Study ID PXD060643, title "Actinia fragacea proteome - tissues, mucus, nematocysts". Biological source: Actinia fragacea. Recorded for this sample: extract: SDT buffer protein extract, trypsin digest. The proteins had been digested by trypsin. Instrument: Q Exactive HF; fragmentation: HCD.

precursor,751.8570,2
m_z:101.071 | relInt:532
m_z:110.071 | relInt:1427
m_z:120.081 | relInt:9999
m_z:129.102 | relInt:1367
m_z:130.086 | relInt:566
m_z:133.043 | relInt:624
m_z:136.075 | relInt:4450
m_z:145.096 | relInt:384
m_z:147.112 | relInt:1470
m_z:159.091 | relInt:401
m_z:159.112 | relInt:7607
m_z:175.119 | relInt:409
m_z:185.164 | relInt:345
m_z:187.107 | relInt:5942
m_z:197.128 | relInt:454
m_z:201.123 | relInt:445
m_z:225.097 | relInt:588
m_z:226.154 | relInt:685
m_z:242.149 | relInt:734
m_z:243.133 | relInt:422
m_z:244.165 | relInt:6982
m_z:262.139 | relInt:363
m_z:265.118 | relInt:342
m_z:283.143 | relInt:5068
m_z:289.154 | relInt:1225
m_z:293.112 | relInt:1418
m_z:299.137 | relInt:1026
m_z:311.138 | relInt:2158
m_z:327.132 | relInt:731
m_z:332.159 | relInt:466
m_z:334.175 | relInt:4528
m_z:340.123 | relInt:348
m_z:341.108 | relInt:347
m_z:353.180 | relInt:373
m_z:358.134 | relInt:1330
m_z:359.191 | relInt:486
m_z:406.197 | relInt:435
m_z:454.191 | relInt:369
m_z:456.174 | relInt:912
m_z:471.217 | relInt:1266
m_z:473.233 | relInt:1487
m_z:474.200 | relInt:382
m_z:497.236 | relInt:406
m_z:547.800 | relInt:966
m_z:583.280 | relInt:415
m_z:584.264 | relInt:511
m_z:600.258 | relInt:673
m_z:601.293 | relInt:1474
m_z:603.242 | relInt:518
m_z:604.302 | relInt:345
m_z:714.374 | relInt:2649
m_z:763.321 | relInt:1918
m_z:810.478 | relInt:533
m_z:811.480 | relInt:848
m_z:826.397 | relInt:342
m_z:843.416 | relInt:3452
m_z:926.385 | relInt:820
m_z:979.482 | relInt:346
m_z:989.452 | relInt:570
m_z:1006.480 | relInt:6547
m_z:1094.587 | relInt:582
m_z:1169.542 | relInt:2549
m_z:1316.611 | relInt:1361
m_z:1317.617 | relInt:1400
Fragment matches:
147.112 y1+
244.165 y2+
359.191 y3+
473.233 y4+
601.293 y5+
714.374 y6+
843.416 y7+
1006.480 y8+
1169.542 y9+
1316.611 y10+
187.107 b2+
334.175 b3+
497.236 b4+
129.102 y1-H2O+
130.086 y1-NH3+
226.154 y2-H2O+
583.280 y5-H2O+
584.264 y5-NH3+
826.397 y7-NH3+
989.452 y8-NH3+
159.112 a2+
242.149 internal IQ
243.133 internal EI
265.118 internal YE-CO
283.143 internal FY-CO
293.112 internal YE
299.137 internal YY-CO
311.138 internal FY
327.132 internal YY
358.134 internal QND
406.197 internal YEI
456.174 internal YYE
471.217 internal IQND
474.200 internal FYY
603.242 internal FYYE
101.071 Q immonium
120.081 F immonium
136.075 Y immonium
1317.617 y10+ isotope
Best hit: SVFYYEIQNDPK (confidence 99%)
Modified residues: none | Chemical formula: C70H99N15O22 | Mass error: -6.3 ppm | Matched intensity: 84% | Cleavages seen: 10 of 11 | Neutral mass: 1501.699 Da